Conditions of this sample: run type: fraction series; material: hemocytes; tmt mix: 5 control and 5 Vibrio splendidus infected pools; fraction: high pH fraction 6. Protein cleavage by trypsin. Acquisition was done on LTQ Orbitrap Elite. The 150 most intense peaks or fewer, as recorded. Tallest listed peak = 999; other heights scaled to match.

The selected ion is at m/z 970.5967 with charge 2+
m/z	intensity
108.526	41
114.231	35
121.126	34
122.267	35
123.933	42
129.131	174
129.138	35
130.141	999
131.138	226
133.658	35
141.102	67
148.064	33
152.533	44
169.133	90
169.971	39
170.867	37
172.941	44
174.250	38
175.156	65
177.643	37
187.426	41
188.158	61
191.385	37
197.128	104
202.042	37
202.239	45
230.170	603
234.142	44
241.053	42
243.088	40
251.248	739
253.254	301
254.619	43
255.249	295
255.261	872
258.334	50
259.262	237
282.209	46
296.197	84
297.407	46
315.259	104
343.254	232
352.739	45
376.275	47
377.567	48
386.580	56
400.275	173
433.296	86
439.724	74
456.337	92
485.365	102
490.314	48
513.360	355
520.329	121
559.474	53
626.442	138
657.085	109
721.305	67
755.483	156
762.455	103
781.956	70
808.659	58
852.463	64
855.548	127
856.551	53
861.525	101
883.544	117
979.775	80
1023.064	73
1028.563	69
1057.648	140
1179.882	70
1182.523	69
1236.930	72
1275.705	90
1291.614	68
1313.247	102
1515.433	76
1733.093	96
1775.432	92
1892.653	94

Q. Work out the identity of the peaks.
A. {"376.28": "y1+ +K(tmt)", "433.30": "y2+ +G", "520.33": "y3+ +S", "762.46": "y5+ +IE", "861.53": "y6+ +V", "1057.65": "y8+ +PV", "343.25": "b1+ +(tmt)-L", "400.28": "b2+ +G", "513.36": "b3+ +L", "626.44": "b4+ +L", "755.48": "b5+ +E", "883.54": "b6+ +Q", "315.26": "a1+", "485.37": "a3+", "855.55": "a6+", "296.20": "int. PVV", "230.17": "intact tag", "129.13": "tag reporter", "129.14": "tag reporter", "130.14": "tag reporter", "131.14": "tag reporter", "856.55": "a6+ iso1"}

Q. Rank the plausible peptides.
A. (tmt)-LGLLEQPVVIESGK(tmt) - secure, 99%

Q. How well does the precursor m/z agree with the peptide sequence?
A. theoretical_mz=970.5953; error=+1.5 ppm.